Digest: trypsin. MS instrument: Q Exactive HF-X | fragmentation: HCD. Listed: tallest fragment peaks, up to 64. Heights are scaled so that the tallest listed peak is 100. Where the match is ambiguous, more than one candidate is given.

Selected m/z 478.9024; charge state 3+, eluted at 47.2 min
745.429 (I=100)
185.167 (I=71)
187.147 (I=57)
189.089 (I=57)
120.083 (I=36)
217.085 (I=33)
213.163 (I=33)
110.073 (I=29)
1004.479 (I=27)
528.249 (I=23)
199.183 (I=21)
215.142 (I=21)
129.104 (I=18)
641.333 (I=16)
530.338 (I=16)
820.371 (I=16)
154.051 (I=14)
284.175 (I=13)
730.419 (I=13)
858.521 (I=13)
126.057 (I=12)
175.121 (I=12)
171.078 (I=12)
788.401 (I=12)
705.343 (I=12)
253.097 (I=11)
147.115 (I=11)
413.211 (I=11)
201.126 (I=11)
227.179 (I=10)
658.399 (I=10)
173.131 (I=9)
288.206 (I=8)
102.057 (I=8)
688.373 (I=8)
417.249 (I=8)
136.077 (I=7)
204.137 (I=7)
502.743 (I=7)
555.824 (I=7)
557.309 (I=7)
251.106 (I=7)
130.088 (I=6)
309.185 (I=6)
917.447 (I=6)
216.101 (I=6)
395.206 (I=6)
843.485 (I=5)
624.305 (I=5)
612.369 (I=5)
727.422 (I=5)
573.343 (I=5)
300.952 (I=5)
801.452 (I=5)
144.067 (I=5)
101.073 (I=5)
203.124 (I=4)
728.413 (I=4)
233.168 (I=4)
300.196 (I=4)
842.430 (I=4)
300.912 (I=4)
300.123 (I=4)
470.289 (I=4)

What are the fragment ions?
y1 +K 147.115
y2 +H 284.175
y4 +DE 528.249
y5 +I 641.333
y6 +F 788.401
y7 +E 917.447
y8 +S 1004.479
y8^2 502.743
b2 +SE 217.085
y1-H2O 129.104
y1-NH3 130.088
y3-H2O 395.206
y5-NH3 624.305
b3-H2O 300.123
a2 189.089
Imm-E 102.057
Imm-H 110.073
Imm-F 120.083

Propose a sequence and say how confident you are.
SETLSEFIDEHK (confident, 99%)
Apparently also in the isolation window: VLSQLELR [z=2] - y1 175.121, b2 213.163, y2 288.206, b3 300.196, y3 417.249, y4 530.338, y5 658.399, y6 745.429